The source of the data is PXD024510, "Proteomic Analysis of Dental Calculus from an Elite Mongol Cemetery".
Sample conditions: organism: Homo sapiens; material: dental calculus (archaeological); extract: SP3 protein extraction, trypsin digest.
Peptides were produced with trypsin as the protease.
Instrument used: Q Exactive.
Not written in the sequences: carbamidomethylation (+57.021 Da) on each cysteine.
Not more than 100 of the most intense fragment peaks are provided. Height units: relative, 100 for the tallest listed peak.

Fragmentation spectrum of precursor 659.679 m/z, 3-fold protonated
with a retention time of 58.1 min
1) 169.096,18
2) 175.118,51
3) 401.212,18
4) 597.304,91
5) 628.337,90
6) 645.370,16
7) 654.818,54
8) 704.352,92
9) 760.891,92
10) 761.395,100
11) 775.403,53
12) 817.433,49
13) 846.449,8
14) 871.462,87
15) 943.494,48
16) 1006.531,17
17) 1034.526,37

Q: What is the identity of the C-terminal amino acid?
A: R = arginine.

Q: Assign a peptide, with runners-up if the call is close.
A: IREVFPEYPAFGAVPER
How sure: firm, 99%

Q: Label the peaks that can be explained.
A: 628.337 y6, 871.462 b7, 775.403 y7, 175.118 y1, 943.494 y9, 1034.526 b8, 169.096 internal PA, 401.212 y3, 1006.531 a8, 645.370 b5, 846.449 y8

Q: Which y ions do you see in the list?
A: y1, y3, y6, y7, y8 and y9.

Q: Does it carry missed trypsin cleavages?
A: Yes, 1: after R2.

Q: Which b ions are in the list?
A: b5, b7 and b8.